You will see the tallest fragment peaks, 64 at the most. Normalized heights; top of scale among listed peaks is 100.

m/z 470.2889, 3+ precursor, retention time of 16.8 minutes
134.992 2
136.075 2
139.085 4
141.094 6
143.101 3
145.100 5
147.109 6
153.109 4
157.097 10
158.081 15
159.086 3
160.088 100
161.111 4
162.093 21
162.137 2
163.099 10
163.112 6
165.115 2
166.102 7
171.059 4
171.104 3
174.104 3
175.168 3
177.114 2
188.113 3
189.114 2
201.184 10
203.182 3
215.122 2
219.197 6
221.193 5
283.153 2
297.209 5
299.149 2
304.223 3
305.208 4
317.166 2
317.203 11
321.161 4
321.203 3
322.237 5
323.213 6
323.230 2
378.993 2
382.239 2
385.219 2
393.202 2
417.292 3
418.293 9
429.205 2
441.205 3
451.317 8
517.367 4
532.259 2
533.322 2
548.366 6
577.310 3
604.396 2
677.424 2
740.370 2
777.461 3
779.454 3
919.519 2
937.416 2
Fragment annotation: 451.317 is y1 +K[+304.2054] | 548.366 is y2 +P | 677.424 is y3 +E | 418.293 is b1 +[+304.2054]-L | 517.367 is b2 +V | 604.396 is b3 +S
Best match: [+304.2054]-LVSQEPK[+304.2054] - 90%
Monoisotopic mass: 1407.8547 Da
Precursor mass error: -7.0 ppm
Explained intensity: 8%

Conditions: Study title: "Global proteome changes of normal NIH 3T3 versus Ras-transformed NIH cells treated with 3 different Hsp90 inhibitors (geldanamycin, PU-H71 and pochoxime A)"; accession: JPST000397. Species: Mus musculus. Sample conditions: material: cultured fibroblast cells; time: 24 h treatment; medium: DMEM with 10% fetal bovine serum; mixed in run: normal NIH-3T3 and Ras-transformed NIH-3T3 cells treated with vehicle (DMSO), geldanamycin, PU-H71 or pochoxime A. Proteolysis: trypsin. Source instrument: TripleTOF 5600.